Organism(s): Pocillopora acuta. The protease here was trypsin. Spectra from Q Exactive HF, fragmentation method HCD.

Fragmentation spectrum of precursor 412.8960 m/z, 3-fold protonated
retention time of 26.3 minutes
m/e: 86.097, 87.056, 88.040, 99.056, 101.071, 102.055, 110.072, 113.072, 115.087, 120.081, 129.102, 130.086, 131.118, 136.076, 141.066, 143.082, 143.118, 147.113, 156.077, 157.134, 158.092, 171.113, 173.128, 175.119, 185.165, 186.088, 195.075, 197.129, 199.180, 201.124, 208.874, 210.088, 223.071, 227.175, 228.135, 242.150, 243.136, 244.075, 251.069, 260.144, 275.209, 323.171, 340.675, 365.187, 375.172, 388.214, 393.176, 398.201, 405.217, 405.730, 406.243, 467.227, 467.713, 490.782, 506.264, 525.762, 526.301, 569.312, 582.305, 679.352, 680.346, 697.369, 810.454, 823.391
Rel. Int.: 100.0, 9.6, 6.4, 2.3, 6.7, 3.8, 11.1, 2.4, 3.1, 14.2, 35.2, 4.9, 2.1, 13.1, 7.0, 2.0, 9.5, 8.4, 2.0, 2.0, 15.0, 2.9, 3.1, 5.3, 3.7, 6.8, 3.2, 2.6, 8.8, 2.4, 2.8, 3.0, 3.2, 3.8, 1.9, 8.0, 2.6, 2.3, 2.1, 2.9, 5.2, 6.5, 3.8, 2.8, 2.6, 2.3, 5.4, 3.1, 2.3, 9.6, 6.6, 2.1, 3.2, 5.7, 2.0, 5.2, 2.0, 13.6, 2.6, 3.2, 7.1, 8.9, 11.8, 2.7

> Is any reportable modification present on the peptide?
No.

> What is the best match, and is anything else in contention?
NAAGIIQYMKK
Probability correct: 0.99
Also possible: none in contention

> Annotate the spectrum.
* 86.097 = Imm-L/I
* 87.056 = a1
* 101.071 = Imm-Q
* 115.087 = internal AA-CO
* 129.102 = y1-H2O
* 130.086 = y1-NH3
* 136.076 = Imm-Y
* 143.082 = internal AA
* 143.118 = internal GI-CO
* 147.113 = y1
* 158.092 = a2
* 171.113 = internal GI
* 186.088 = b2
* 199.180 = internal II-CO
* 227.175 = internal II
* 242.150 = internal IQ
* 260.144 = internal MK
* 275.209 = y2
* 340.675 = y5-NH3^2
* 405.730 = y6^2
* 490.782 = y8^2
* 526.301 = y9^2
* 569.312 = y4
* 680.346 = y5-NH3
* 697.369 = y5
* 810.454 = y6

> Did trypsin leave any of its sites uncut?
Cleavage did not occur after K10; the total is 1.

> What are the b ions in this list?
b2.